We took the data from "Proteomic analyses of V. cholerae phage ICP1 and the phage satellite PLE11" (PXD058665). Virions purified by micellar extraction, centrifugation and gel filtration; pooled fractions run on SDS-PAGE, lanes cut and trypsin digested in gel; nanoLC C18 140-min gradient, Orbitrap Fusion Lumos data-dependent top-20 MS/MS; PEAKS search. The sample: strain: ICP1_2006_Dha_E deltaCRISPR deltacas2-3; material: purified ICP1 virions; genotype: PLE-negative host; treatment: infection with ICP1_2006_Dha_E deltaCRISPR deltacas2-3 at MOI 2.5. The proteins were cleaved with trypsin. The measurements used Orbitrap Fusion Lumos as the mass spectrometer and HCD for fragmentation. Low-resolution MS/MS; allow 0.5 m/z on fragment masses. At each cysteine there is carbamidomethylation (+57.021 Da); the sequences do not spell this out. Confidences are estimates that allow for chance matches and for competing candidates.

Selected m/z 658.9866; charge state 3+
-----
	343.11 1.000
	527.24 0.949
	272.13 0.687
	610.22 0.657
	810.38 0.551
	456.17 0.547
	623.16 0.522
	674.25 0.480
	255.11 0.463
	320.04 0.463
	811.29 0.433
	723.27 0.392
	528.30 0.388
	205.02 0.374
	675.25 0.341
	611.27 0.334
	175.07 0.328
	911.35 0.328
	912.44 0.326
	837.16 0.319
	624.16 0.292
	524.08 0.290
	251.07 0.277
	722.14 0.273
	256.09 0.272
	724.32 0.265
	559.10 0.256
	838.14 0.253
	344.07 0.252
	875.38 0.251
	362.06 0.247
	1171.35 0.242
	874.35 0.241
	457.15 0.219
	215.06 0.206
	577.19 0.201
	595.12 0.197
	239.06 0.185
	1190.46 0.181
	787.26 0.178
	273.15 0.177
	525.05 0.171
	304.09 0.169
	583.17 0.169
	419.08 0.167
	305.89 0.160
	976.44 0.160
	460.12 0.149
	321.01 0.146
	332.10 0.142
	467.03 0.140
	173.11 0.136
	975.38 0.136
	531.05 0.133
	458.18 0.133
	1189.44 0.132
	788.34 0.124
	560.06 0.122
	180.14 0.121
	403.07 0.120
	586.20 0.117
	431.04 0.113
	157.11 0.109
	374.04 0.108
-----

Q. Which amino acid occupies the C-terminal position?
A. Arginine [R].

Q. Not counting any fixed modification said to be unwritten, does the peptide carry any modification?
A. Yes; oxidation on M1 and oxidation on M13.

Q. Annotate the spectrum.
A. 175.07: y1 +R, 272.13: y2 +P, 343.11: y3 +A, 456.17: y4 +L, 527.24: y5 +A, 674.25: y6 +M[+15.9949], 787.26: y7 +L, 874.35: y8 +S, 975.38: y9 +T, 205.02: b2 +M[+15.9949]G, 320.04: b3 +D, 467.03: b4 +F, 524.08: b5 +G, 623.16: b6 +V, 722.14: b7 +V, 837.16: b8 +D, 157.11: y1-H2O, 595.12: a6 or b11²⁺, 457.15: y4 13C, 528.30: y5 13C

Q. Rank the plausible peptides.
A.
1. M[+15.9949]GDFGVVDYTSLM[+15.9949]ALAPR, probability 99%